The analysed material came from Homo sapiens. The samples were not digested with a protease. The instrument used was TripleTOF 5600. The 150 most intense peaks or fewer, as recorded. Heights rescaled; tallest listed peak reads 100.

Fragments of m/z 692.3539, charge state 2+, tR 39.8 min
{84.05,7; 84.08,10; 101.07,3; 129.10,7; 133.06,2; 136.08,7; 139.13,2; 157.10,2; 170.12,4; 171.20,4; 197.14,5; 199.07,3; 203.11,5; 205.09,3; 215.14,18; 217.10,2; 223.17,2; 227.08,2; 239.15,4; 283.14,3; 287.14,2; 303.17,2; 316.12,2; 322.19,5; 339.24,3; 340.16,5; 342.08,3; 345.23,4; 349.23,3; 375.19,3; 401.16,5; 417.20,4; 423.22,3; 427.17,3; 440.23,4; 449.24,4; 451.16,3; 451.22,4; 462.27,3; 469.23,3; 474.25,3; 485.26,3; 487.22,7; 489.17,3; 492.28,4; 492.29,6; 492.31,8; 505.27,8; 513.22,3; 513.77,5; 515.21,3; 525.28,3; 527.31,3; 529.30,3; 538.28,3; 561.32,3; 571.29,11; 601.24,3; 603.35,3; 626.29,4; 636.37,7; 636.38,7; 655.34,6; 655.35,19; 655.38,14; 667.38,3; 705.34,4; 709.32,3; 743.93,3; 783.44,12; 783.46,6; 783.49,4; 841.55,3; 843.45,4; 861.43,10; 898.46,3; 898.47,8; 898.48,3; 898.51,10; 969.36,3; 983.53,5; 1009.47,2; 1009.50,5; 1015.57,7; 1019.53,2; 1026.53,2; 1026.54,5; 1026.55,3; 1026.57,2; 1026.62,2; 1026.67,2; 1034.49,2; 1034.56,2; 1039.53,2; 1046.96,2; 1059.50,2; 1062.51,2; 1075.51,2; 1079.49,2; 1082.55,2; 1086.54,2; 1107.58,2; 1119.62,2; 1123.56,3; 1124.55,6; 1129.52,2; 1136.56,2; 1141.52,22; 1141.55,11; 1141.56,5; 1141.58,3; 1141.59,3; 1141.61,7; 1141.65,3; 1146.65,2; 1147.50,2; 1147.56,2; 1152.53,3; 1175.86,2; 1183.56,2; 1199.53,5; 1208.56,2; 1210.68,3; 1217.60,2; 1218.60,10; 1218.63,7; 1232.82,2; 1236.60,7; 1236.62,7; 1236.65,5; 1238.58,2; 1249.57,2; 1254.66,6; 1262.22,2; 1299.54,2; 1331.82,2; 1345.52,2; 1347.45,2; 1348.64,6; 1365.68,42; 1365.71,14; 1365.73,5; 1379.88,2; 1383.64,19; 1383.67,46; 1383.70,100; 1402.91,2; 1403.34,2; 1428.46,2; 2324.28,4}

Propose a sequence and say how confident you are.
EIDQDKYAVRF, 0.99

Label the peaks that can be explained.
322.19 [y2], 492.29 [y4], 655.35 [y5], 783.44 [y6], 898.48 [y7], 1026.54 [y8], 513.77 [y8++], 1141.56 [y9], 571.29 [y9++], 1254.66 [y10], 601.24 [b5], 1062.51 [b9], 1218.60 [b10], 1009.50 [y8-NH3], 1123.56 [y9-H2O], 1124.55 [y9-NH3], 1236.62 [y10-H2O], 215.14 [a2], 1383.70 [precursor], 101.07 [Imm-Q]